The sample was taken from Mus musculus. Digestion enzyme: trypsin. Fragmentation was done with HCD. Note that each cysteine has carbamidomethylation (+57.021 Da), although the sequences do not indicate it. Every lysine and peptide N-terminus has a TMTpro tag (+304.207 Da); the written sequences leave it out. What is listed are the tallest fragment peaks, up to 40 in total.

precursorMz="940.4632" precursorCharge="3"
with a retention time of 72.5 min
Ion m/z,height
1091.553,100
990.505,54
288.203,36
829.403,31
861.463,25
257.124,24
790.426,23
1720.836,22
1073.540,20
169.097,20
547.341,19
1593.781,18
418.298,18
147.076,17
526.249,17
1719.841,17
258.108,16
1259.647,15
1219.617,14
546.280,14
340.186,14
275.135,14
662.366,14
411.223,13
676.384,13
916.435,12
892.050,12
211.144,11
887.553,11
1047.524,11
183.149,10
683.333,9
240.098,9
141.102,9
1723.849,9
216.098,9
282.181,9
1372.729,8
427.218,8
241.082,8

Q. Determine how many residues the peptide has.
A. A total of 23 residues.

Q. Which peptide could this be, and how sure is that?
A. IEENAETPALEDSLSSPLESQQQ
Conf.: 0.99

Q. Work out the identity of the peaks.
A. 141.102 -> int. PA-CO; 147.076 -> y_1; 169.097 -> int. PA; 183.149 -> int. PL-CO; 211.144 -> int. PL; 216.098 -> int. SQ; 257.124 -> y_2-H2O; 258.108 -> y_2-NH3; 275.135 -> y_2; 282.181 -> int. PAL; 340.186 -> int. PLE; 411.223 -> int. PALE; 418.298 -> b_1; 427.218 -> int. SPLE; 526.249 -> int. PALED; 547.341 -> b_2; 676.384 -> b_3; 683.333 -> int. PLESQQ; 790.426 -> b_4; 829.403 -> y_7; 861.463 -> b_5; 916.435 -> y_8; 990.505 -> b_6; 1073.540 -> b_7-H2O; 1091.553 -> b_7; 1259.647 -> b_9; 1372.729 -> b_10

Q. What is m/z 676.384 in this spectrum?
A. That's b_3 at m/z 676.384, in other words the first 3 residues (IEE), charge 1+.

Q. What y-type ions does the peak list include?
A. y1, y2, y7 and y8.

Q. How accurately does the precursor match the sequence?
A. Calculated m/z: 940.4633; error: -0.1 ppm.